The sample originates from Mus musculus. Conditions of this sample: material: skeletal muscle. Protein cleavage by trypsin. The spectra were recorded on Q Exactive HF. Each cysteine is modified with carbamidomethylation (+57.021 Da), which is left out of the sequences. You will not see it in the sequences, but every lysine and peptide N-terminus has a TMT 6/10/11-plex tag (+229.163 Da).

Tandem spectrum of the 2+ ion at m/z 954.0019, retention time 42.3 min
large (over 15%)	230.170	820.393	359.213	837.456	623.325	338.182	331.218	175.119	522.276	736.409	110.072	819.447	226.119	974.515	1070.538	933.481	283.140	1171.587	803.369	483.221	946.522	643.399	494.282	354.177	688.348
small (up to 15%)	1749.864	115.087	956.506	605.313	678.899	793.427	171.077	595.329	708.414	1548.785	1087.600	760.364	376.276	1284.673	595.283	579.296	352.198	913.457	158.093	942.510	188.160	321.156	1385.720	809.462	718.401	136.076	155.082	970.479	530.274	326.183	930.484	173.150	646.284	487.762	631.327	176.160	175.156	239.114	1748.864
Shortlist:
#1 EYTLTHLPQGAEYR 0.99
Molecular formula: C83[13C]4H132N21[15N]O26 | Calculated monoisotopic mass: 1905.9788 Da | Share of listed intensity explained: 81% | Bond coverage: 10 of 13 | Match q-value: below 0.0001 | Protein: Titin (Ttn, A2ASS6) | Protein positions: 31880-31893 | Protein's organism: Mus musculus | Residues the ladder does not order: P8-Q9, G10-E12
Assigned peaks:
* 175.119 = y1
* 338.182 = y2
* 595.283 = y5
* 820.393 = y7
* 933.481 = y8
* 1070.538 = y9
* 1171.587 = y10
* 1284.673 = y11
* 1385.720 = y12
* 1548.785 = y13
* 359.213 = b1
* 522.276 = b2
* 623.325 = b3
* 736.409 = b4
* 837.456 = b5
* 974.515 = b6
* 1087.600 = b7
* 158.093 = y1-NH3
* 321.156 = y2-NH3
* 803.369 = y7-NH3
* 605.313 = b3-H2O
* 718.401 = b4-H2O
* 819.447 = b5-H2O
* 956.506 = b6-H2O
* 331.218 = a1
* 494.282 = a2
* 595.329 = a3
* 708.414 = a4
* 809.462 = a5
* 946.522 = a6
* 226.119 = internal PQ
* 239.114 = internal TH
* 283.140 = internal PQG
* 352.198 = internal LTH
* 354.177 = internal PQGA
* 483.221 = internal PQGAE
* 646.284 = internal PQGAEY
* 110.072 = immonium H
* 136.076 = immonium Y
* 230.170 = whole tag